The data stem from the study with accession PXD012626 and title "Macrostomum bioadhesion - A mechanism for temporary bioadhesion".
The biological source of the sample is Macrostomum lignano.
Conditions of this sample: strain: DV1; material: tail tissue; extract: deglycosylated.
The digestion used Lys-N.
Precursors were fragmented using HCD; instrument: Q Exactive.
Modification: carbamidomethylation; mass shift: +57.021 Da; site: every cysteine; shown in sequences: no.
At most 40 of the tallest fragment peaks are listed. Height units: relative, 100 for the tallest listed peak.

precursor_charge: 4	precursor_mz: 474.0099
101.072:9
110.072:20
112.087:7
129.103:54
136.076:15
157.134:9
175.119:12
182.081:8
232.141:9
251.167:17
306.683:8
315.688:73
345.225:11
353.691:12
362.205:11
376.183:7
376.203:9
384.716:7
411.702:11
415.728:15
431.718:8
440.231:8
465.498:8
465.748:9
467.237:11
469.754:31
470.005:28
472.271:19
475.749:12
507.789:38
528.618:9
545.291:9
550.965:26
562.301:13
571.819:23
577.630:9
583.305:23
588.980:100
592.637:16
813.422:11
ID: KNQRSHQAIAEERIGR
How sure: firm, 99%
Theoretical neutral mass: 1892.0089 Da
Intensity explained: 69%
Backbone bonds with an ion: 11 of 15
Observed mass: 1892.010 Da
Stretches of unproven order: Q3-H6, A10-E11
What each peak is: Q immonium = 101.072, H immonium = 110.072, R-17 immonium = 112.087, y1 = 175.119, y2 = 232.141, y4^2+ = 251.167, y5-18^2+ = 306.683, y5^2+ = 315.688, y3 = 345.225, b6^2+ = 376.203, y7^2+ = 415.728, b7-17^2+ = 431.718, b7^2+ = 440.231, b8-17^2+ = 467.237, p-17^4+ = 469.754, p-17^4+ isotope = 470.005, y8^2+ = 472.271, b8^2+ = 475.749, y9^2+ = 507.789, y14^3+ = 550.965, y10^2+ = 571.819, y15^3+ = 588.980, y7-17 = 813.422